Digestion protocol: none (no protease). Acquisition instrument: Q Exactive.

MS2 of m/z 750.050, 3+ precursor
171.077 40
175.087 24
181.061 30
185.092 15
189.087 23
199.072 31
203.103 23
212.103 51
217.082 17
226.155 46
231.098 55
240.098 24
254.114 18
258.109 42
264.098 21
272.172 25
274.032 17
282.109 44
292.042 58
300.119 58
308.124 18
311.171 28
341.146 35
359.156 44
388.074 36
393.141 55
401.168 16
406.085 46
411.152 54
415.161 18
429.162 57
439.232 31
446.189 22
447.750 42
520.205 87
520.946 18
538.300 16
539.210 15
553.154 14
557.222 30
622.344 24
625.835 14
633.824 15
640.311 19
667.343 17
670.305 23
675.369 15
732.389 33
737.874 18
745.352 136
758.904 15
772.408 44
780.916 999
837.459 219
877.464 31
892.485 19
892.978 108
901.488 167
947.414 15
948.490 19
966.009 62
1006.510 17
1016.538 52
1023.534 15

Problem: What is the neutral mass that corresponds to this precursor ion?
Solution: First m/z − 1.00728, then × 3: 2247.128 Da.

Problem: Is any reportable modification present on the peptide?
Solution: No reportable modification.

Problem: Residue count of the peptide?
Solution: 20 residues long.

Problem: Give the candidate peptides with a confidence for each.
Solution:
#1 ESTEQLPNVQVEGPTPNRPR - 98%

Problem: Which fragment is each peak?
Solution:
272.172	y2
447.750	y8^2+
1023.534	y9
625.835	y11^2+
675.369	y12^2+
732.389	y13^2+
780.916	y14^2+
901.488	y16^2+
966.009	y17^2+
1016.538	y18^2+
217.082	b2
622.344	y5-NH3
877.464	y8-NH3
439.232	y8-NH3^2+
1006.510	y9-NH3
772.408	y14-NH3^2+
892.485	y16-H2O^2+
892.978	y16-NH3^2+
199.072	b2-H2O
300.119	b3-H2O
429.162	b4-H2O
557.222	b5-H2O
670.305	b6-H2O
189.087	a2
203.103	internal TE-CO
212.103	internal PN
231.098	internal TE
240.098	internal EQ-H2O
258.109	internal EQ
311.171	internal PNV
341.146	internal TEQ-H2O
359.156	internal TEQ
446.189	internal STEQ
538.300	internal PNVQV
667.343	internal PNVQVE

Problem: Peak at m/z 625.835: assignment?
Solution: The peak at m/z 625.835 is assigned to y11^2+, which represents the last 11 residues (QVEGPTPNRPR), charge 2+.

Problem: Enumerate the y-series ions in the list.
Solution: y2, y8, y9, y11, y12, y13, y14, y16, y17 and y18.

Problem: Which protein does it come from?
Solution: Cytokine receptor common subunit beta (Csf2rb, P26955, Mus musculus), residues 564 to 583.